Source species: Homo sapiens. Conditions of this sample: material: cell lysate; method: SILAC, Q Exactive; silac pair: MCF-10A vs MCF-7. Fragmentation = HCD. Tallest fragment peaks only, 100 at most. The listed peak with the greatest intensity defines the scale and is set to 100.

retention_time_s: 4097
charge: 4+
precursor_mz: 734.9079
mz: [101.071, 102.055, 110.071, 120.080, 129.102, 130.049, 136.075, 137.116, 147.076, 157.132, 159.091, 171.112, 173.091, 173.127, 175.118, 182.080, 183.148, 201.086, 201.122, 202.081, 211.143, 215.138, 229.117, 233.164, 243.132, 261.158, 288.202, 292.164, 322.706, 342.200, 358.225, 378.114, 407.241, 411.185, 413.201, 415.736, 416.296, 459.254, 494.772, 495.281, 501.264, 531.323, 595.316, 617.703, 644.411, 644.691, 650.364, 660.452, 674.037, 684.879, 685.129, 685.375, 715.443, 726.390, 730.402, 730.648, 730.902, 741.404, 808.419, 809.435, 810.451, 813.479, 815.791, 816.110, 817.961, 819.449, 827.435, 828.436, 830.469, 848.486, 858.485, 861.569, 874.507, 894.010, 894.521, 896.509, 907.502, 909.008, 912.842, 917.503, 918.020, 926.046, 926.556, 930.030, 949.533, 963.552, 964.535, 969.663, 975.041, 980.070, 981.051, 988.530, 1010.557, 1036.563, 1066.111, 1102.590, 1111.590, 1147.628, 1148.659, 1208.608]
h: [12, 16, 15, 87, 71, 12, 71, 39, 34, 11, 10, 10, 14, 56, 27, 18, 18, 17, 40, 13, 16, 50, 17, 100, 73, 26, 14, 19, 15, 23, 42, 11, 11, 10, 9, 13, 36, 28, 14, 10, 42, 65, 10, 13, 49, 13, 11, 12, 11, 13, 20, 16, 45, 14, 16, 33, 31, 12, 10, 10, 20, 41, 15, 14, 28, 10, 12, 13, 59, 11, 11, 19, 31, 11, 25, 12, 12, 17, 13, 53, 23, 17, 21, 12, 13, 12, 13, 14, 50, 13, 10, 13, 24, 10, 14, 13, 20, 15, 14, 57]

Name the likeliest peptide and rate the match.
SLYKNKEIFLRELISNASDALDKIR, probability 99%

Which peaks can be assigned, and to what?
175.118 (y1), 288.202 (y2), 416.296 (y3), 531.323 (y4), 644.411 (y5), 322.706 (y5 2+), 715.443 (y6), 358.225 (y6 2+), 830.469 (y7), 415.736 (y7 2+), 917.503 (y8), 459.254 (y8 2+), 988.530 (y9), 494.772 (y9 2+), 1102.590 (y10), 595.316 (y11 2+), 907.502 (y16 2+), 981.051 (y17 2+), 815.791 (y21 3+), 858.485 (y22 3+), 912.842 (y23 3+), 684.879 (y23 4+), 201.122 (b2), 817.961 (b13 2+), 874.507 (b14 2+), 918.020 (b15 2+), 975.041 (b16 2+), 650.364 (b16 3+), 1010.557 (b17 2+), 674.037 (b17 3+), 1111.590 (b19 2+), 741.404 (b19 3+), 909.008 (b15-H2O 2+), 173.127 (a2), 730.402 (prec-H2O 4+), 730.648 (prec-NH3 4+), 202.081 (int(SN)), 215.138 (int(EI-CO)), 229.117 (int(LD)), 233.164 (int(IF-CO)), 243.132 (int(EI)), 261.158 (int(IF)), 292.164 (int(YK)), 102.055 (immonium E), 120.080 (immonium F), 136.075 (immonium Y), 685.129 (y23 4+ isotope), 685.375 (y23 4+ 2nd isotope), 730.902 (prec-NH3 4+ isotope)